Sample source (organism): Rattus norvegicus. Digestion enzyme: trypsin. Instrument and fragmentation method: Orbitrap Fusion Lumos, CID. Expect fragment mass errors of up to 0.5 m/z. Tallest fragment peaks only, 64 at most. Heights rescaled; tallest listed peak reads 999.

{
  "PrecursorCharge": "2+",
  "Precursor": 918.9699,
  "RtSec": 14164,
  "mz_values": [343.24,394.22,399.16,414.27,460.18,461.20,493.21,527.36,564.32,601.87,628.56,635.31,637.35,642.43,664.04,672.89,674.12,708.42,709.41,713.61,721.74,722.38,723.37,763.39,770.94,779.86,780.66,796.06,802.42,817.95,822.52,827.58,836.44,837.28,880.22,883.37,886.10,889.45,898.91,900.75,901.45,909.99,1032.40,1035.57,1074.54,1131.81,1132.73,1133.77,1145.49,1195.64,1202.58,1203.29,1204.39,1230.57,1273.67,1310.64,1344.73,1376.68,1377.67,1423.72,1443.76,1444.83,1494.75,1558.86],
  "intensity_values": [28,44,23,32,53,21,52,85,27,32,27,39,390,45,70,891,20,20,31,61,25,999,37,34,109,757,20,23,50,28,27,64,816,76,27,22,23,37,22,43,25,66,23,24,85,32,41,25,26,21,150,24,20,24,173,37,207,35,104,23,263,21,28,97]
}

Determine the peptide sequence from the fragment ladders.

The precursor ion at m/z 918.9699 carries charge 2+, so its neutral mass is 1835.925 Da.

For the y series, read from the C-terminus and start from water plus a proton (19.018):
y(n) 394.22: +375.20 = a gap that this step does not resolve
y(n) 493.21: +98.99 = V
y(n) 564.32: +71.11 = A
y(n) 635.31: +70.99 = A
y(n) 763.39: +128.08 = Q
y(n) 1035.57: +272.18 = a gap that this step does not resolve
y(n) 1195.64: +160.07 = C(+57.02)
y(n) 1310.64: +115.00 = D
y(n) 1423.72: +113.08 = L/I
y(n) 1494.75: +71.03 = A
Last y ion to whole peptide (MH+): 342.18 = L/I with the terminal +229.16

Starting from a proton (1.007), the b series reads from the N-terminus:
b1 343.24: +342.23 = L/I with the terminal +229.16
b2 414.27: +71.03 = A
b3 527.36: +113.09 = L/I
b4 642.43: +115.07 = D
b5 802.42: +159.99 = C(+57.02)
b6 889.45: +87.03 = S
b8 1074.54: +185.09 = a gap that fits A + N, or G + Q (order open)
b9 1202.58: +128.04 = Q
b10 1273.67: +71.09 = A
b11 1344.73: +71.06 = A
b12 1443.76: +99.03 = V
b13 1558.86: +115.10 = D
The whole peptide (MH+ - H2O) lies 260.06 above the last b ion, matching a gap that fits E + M, or F + L/I, or L/I + M(+15.99), or P + Y (order open)

From these steps alone: [+229.1629]-LALDC[+57.0215]S<gap 185.09>QAAVD<gap 260.06>. Leu and Ile weigh the same, so both are written L.

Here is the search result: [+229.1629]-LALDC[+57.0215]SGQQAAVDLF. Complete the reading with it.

185.09 = GQ (calculated 185.080)
260.06 = LF (calculated 260.152)
Calculated mass 1835.929 Da; observed 1835.925 Da.

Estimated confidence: confident
Peak labels: b1 343.24 | y3 394.22 | b2 414.27 | y4 493.21 | b3 527.36 | y5 564.32 | y6 635.31 | b4 642.43 | y7 763.39 | b5 802.42 | b6 889.45 | prec-H2O++ 909.99 | y10 1035.57 | b8 1074.54 | y11 1195.64 | b9 1202.58 | b10 1273.67 | y12 1310.64 | b11 1344.73 | y13 1423.72 | b12 1443.76 | b12 isotope 1444.83 | y14 1494.75 | b13 1558.86